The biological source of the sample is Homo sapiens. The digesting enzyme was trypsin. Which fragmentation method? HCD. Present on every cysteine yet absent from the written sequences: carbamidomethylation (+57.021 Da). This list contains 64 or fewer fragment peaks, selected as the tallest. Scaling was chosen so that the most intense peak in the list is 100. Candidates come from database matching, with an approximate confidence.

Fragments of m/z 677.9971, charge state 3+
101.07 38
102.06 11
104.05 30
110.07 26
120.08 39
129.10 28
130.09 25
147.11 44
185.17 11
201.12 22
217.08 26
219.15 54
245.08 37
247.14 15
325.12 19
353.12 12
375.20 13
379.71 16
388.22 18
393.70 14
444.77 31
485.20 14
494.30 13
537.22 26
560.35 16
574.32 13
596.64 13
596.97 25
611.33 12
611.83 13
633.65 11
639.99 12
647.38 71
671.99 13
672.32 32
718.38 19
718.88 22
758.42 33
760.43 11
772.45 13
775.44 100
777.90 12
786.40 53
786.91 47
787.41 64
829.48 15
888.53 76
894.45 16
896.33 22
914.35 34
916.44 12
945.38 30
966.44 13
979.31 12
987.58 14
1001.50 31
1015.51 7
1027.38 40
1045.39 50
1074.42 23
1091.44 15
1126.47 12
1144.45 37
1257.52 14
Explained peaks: 101.07 -> imm. Q, 102.06 -> imm. E, 104.05 -> imm. M, 110.07 -> imm. H, 129.10 -> y1-H2O, 130.09 -> y1-NH3, 147.11 -> y1, 217.08 -> a2, 245.08 -> b2, 379.71 -> y7-NH3(2+), 388.22 -> y7(2+), 444.77 -> y8(2+), 494.30 -> y9(2+), 560.35 -> y5, 596.64 -> y16(3+), 596.97 -> y16(3+) 13C, 647.38 -> y6, 671.99 -> precursor-H2O(3+), 672.32 -> precursor-NH3(3+), 718.38 -> y13(2+), 718.88 -> y13(2+) 13C, 758.42 -> y7-NH3, 775.44 -> y7, 777.90 -> y14-H2O(2+), 786.91 -> y14(2+), 888.53 -> y8, 894.45 -> y16(2+), 896.33 -> b8-H2O, 914.35 -> b8, 987.58 -> y9, 1027.38 -> b9-H2O, 1045.39 -> b9, 1144.45 -> b10, 1257.52 -> b11
Peptide: DESQHTESMVLQSSRGIK - secure
Modifications: none; Chemical formula: C82H138N26O32S; Backbone bonds with an ion: 10 of 17; Taxon: Homo sapiens; Neutral mass: 2030.969 Da; Residues the ladder does not order: D1-E2, S3-Q4, T6-S8, S14-I17